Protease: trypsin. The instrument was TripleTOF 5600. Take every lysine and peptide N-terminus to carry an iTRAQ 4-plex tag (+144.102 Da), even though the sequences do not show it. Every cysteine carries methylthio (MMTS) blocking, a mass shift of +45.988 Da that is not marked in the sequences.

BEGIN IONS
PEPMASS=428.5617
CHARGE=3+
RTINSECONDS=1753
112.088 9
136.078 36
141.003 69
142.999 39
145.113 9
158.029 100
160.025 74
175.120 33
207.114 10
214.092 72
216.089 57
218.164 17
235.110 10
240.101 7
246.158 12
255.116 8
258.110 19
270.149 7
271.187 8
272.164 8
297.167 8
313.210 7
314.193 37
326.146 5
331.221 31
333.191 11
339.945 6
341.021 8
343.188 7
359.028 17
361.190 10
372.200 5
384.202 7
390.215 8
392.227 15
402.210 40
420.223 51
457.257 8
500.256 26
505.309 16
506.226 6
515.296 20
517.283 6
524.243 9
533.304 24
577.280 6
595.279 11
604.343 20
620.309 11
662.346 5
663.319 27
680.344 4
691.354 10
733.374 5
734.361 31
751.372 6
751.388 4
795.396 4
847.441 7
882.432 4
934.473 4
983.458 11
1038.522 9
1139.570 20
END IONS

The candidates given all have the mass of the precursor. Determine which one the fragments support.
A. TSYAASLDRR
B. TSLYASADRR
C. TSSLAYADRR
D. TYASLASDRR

C

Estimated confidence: 99%
Peak assignments:
ion	m/z
y1	175.12
y2	331.22
y4	517.28
y5	680.34
y6	751.39
y9	1038.52
b1	246.16
b2	333.19
b3	420.22
b4	533.30
b5	604.34
y2-H2O	313.21
y2-NH3	314.19
y4-NH3	500.26
y5-H2O	662.35
y5-NH3	663.32
y6-H2O	733.37
y6-NH3	734.36
y7-NH3	847.44
y8-NH3	934.47
b3-H2O	402.21
b4-H2O	515.30
a1	218.16
a3	392.23
a4	505.31
imm(R-NH3)	112.09
imm(Y)	136.08